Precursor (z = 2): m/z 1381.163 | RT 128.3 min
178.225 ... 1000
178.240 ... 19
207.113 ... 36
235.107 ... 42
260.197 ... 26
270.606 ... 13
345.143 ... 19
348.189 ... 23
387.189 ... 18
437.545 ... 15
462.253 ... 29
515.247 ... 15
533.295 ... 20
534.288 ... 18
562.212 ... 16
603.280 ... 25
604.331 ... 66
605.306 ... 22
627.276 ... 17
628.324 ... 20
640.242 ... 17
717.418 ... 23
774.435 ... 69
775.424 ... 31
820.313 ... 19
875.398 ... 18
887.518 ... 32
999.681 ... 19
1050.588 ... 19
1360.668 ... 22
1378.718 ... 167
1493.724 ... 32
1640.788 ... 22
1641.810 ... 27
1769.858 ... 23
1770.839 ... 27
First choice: SFLSADANSVEFDPSGSYLGIAASDIK, probability 0.99
Modifications: none | Chemical formula: C122H185N29O44 | Bonds covered: 14 of 26 | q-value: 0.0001 | Order not fixed by the main ion series: S1-F2, S4-V10, P14-S17, S24-D25, I26-K27
Peak identities: 260.20 y2, 462.25 y4, 533.30 y5, 604.33 y6, 717.42 y7, 774.44 y8, 887.52 y9, 1050.59 y10, 1378.72 y14, 1493.72 y15, 1640.79 y16, 1769.86 y17, 235.11 b2, 348.19 b3, 603.28 b6-18, 875.40 b9-18, 207.11 a2, 387.19 internal LSAD

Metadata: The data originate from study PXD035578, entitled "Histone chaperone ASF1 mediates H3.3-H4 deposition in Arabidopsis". Species: Arabidopsis thaliana. Conditions of this sample: strain: Col-0; method: IP-MS, 140 min gradient, Orbitrap. The sample was digested using trypsin. Ion dissociation was performed by HCD.